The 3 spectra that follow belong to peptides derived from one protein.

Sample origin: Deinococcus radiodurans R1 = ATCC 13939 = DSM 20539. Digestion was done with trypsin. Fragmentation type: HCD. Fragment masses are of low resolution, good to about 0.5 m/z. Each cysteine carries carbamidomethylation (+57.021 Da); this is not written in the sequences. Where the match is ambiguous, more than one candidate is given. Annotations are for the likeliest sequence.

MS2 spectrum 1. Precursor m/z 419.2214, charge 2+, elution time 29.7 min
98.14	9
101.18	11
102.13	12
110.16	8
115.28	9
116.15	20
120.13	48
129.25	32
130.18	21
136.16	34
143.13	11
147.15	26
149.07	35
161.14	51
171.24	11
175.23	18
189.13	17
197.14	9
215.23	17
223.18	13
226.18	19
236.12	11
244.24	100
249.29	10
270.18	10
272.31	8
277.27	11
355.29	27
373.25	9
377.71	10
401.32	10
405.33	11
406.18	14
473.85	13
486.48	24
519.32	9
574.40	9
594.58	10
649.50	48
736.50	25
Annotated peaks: 129.25 (y1-H2O), 136.16 (imm Y), 147.15 (y1), 161.14 (a2), 171.24 (b2-H2O), 189.13 (b2), 226.18 (y2-H2O), 244.24 (y2), 355.29 (y3-H2O), 373.25 (y3), 486.48 (y4), 649.50 (y5), 736.50 (y6)
Possible identities:
  TSYLEPK (99%)

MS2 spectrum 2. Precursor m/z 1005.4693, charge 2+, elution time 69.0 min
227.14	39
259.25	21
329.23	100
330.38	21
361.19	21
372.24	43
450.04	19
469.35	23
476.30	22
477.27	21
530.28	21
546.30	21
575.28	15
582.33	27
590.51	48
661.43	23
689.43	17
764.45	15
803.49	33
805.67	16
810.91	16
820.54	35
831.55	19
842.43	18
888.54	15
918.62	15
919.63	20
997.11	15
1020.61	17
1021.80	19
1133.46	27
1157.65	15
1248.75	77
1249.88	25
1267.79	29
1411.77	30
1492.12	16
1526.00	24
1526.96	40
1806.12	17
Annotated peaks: 329.23 (y3), 372.24 (b4), 476.30 (y4), 582.33 (b6-NH3), 590.51 (y5), 689.43 (y6), 803.49 (y7), 810.91 (y14-H2O^2), 918.62 (y8), 1133.46 (y10), 1248.75 (y11), 1249.88 (y11 isotope), 1411.77 (y12), 1526.00 (y13)
Possible identities:
  LSGNLNYDNTDNVNFPGR (99%)

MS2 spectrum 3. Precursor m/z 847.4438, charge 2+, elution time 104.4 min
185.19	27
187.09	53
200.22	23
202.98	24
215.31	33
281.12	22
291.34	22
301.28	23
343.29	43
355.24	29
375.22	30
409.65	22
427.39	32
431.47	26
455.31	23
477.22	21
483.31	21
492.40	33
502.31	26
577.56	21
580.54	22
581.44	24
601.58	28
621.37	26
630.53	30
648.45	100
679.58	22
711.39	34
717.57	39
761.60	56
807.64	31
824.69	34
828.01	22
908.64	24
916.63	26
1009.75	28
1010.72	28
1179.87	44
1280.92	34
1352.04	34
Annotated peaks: 215.31 (b2), 343.29 (b3), 630.53 (y6-H2O), 648.45 (y6), 761.60 (y7), 908.64 (y8), 916.63 (b9-NH3), 1009.75 (y9), 1179.87 (y11), 1280.92 (y12), 1352.04 (y13)
Possible identities:
  DVQATGLTFLPADAFK (99%)

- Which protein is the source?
  Outer membrane protein (DR_0379, Q9RXD5).

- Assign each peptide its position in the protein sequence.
  DVQATGLTFLPADAFK (101-116), TSYLEPK (611-617), LSGNLNYDNTDNVNFPGR (643-660).

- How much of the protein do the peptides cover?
  Residues covered: 41; residues in the protein: 846; coverage: 5%.